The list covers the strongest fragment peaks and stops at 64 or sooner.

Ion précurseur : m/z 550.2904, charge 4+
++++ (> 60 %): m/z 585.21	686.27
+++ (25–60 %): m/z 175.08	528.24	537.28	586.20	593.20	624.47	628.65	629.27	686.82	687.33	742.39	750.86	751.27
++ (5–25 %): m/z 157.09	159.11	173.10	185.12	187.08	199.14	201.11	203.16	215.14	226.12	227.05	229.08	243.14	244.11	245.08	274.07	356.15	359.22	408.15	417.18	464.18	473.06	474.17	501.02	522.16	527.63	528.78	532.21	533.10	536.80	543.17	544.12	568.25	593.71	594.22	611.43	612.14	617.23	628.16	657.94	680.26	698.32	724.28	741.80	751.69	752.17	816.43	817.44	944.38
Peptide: NKLNDLEDALQQAKE[Methyl]DLAR, probability 75% or NKLNDLEDALQQAKED[Methyl]LAR, probability 5%
The fragments leave the site open.
From protein: Keratin, type II cytoskeletal 1 (KRT1, P04264) | Protein positions: 442-460 | Protein's organism: Homo sapiens | Observed mass: 2197.132 Da
Explained peaks (first sequence):
| m/z | ion |
|---|---|
| 585.21 | b5 |
| 686.27 | y12^2+ |
| 750.86 | y13^2+ |
| 586.20 | b5 M+1 |
| 593.20 | y10^2+ |
| 629.27 | y11^2+ |
| 175.08 | y1 |
| 617.23 | y5 |
| 359.22 | y3 |
| 944.38 | y8 |
| 536.80 | y9^2+ |
| 215.14 | a2 |
| 243.14 | b2 |
| 816.43 | y7 |
| 474.17 | y4 |
| 568.25 | b5-17 |
| 356.15 | b3 |
| 698.32 | b6 |
| 229.08 | y2-17 |
| 680.26 | b6-18 |

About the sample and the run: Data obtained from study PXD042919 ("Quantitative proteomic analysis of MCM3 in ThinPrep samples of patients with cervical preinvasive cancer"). The biological material was derived from Homo sapiens. Pilot clinical proteomics study testing whether proteins measured in residual ThinPrep cervical cytology samples (notably MCM3 and EVPL) can discriminate women with no lesion (NILM), ASC-US and low-grade lesion or worse (≥LSIL). These runs are the label-free DDA shotgun analyses of individual patient ThinPrep samples, measured in monthly batches on two Orbitrap instruments; targeted PRM was used for quantification. Sample conditions: material: cervical cytology cells (ThinPrep liquid-based sample); method: Orbitrap Fusion Lumos, DDA. Proteins were proteolysed with trypsin. Fragment masses are of low resolution, good to about 0.5 m/z.